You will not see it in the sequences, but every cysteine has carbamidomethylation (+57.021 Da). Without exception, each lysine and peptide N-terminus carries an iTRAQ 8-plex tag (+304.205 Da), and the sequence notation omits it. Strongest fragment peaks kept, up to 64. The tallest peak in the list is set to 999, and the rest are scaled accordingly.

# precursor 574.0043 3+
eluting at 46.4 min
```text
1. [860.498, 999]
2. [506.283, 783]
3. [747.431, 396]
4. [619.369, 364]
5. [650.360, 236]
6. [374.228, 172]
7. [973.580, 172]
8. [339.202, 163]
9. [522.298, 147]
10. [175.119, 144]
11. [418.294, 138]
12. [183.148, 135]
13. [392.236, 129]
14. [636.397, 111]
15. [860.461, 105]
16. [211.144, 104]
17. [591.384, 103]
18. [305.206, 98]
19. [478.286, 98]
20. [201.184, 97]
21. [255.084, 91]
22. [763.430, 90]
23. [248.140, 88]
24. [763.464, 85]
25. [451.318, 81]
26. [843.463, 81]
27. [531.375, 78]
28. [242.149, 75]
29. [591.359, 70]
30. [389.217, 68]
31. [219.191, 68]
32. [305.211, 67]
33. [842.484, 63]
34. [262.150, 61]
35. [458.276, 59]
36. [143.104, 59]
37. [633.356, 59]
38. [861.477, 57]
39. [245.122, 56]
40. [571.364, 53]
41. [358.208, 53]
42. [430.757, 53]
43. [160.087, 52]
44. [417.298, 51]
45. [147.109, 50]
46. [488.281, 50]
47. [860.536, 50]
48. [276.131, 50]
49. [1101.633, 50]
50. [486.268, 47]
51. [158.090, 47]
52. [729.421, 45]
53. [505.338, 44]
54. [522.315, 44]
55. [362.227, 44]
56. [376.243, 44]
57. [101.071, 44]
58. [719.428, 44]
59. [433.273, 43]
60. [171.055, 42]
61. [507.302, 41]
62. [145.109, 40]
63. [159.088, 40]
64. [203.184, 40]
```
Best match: SNLQLPLQFLSR [0.99]
Formula: C71[13C]7H130N21[15N]O21
Calculated monoisotopic mass: 1718.9986 Da
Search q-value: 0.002
Source protein: NPC intracellular cholesterol transporter 1 (Npc1, O35604)
Location: 85-96
Organism: Mus musculus
Precursor neutral mass: 1718.991 Da
Order taken from the database: S1-N2, P6-L7, F9-L10
Annotation: {"101.071": "immonium Q", "158.090": "y1-NH3", "175.119": "y1", "183.148": "internal-LP-CO", "211.144": "internal-LP", "242.149": "internal-LQ", "245.122": "y2-NH3", "248.140": "internal-QF-CO", "262.150": "y2", "276.131": "internal-QF", "305.211": "cleaved tag", "339.202": "internal-QLP", "358.208": "y3-NH3", "389.217": "internal-LQF", "430.757": "y7^2+", "478.286": "a2", "486.268": "internal-PLQF", "488.281": "b2-H2O", "506.283": "b2", "522.298": "y4", "591.384": "a3", "619.369": "b3", "650.360": "y5", "719.428": "a4", "729.421": "b4-H2O", "747.431": "b4", "842.484": "y7-H2O", "843.463": "y7-NH3", "860.498": "b5", "973.580": "y8", "1101.633": "y9"}

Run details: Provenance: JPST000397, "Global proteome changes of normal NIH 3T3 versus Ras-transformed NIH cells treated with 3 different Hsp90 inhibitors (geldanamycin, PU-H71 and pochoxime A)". Sample species: Mus musculus. Conditions of this sample: material: cultured fibroblast cells; time: 24 h treatment; medium: DMEM with 10% fetal bovine serum; mixed in run: normal NIH-3T3 and Ras-transformed NIH-3T3 cells treated with vehicle (DMSO), geldanamycin, PU-H71 or pochoxime A. The proteins were cleaved with trypsin. Data were collected on TripleTOF 5600.